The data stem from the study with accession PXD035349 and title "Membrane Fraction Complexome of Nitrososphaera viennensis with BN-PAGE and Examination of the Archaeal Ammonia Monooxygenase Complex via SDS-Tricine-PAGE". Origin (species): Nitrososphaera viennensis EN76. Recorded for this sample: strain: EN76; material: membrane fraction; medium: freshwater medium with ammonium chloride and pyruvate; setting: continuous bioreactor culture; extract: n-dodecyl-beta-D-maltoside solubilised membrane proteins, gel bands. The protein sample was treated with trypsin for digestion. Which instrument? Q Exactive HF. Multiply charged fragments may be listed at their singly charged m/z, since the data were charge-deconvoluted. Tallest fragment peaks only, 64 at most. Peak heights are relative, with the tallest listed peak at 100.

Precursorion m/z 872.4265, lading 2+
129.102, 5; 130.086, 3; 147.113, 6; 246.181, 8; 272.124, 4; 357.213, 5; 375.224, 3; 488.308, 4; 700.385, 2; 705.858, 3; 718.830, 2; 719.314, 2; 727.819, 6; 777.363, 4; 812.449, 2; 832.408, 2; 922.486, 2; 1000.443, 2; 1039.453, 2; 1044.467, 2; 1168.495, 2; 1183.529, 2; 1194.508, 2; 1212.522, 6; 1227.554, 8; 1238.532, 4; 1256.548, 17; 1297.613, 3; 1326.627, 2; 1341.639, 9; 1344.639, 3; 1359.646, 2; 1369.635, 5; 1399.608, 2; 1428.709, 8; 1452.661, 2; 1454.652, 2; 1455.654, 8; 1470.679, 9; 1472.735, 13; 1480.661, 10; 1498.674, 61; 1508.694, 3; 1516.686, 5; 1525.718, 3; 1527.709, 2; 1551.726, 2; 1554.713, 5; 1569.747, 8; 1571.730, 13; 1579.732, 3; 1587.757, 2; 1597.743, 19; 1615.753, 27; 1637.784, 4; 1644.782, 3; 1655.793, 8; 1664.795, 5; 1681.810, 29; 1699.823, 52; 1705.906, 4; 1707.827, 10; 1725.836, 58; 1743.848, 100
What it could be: {"VGDLANTIFGTEIEVK + a calcium ion in place of two protons (+37.947 Da) (site open)": 0.90}
Source protein: Uncharacterized protein (NVIE_016740, A0A060HS03) | Residues: 793-808 | Protein's organism: Nitrososphaera viennensis
Peaks accounted for: 1743.85 = parent | 1498.67 = b14 | 1597.74 = b15 | 1256.55 = b12 | 1472.74 = y13 | 1480.66 = b14-H2O | 1470.68 = a14 | 1341.64 = y12-H2O | 1569.75 = y14-H2O | 246.18 = y2 | 147.11 = y1 | 1369.64 = b13 | 357.21 = y3-H2O | 129.10 = a2 | 272.12 = b3 | 1238.53 = b12-H2O | 488.31 = y4 | 130.09 = y1-NH3 | 1644.78 = y15 | 1579.73 = b15-H2O | 375.22 = y3 | 1359.65 = y12 | 1587.76 = y14